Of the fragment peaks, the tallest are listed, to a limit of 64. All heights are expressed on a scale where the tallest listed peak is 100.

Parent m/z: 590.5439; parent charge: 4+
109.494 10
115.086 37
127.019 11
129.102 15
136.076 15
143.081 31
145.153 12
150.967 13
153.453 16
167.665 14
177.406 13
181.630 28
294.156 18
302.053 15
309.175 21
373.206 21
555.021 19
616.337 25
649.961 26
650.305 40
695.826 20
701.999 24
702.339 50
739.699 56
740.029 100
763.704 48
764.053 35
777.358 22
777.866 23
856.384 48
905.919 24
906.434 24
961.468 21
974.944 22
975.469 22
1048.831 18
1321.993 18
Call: AALGVHVSAYGEDKTEDSRPEK
Certainty: very likely
Molecular formula: C100H159N29O37
Theoretical neutral mass: 2358.1452 Da
Cleavages seen: 10 of 21
Stretches of unproven order: G4-V5, S8-A9, G11-K14, T15-D17, S18-R19, P20-K22
Identified fragments:
ion	m/z
a2	115.086
y1-18	129.102
imm Y	136.076
b2	143.081
int. GVH	294.156
y3	373.206
y20(4+)	555.021
y5	616.337
y17(3+)	649.961
y12(2+)	695.826
y19(3+)	701.999
y19(3+) M+1	702.339
y20(3+)	739.699
y20(3+) M+1	740.029
y13(2+)	777.358
y13(2+) M+1	777.866
y15(2+)	856.384
y16(2+)	905.919
y8	961.468

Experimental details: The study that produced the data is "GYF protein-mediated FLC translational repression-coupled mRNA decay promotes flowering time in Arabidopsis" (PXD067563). Organism(s): Arabidopsis thaliana. Recorded for this sample: material: seedlings; time: 1 week old; genotype: gyf-1 complemented with pGYF1-GYF1-GFP; treatment: GFP-Trap pull-down; extract: GFP-Trap immunoprecipitate, on-bead digest. Digestion protease: trypsin. The spectra come from Orbitrap Eclipse, and fragmentation was by HCD.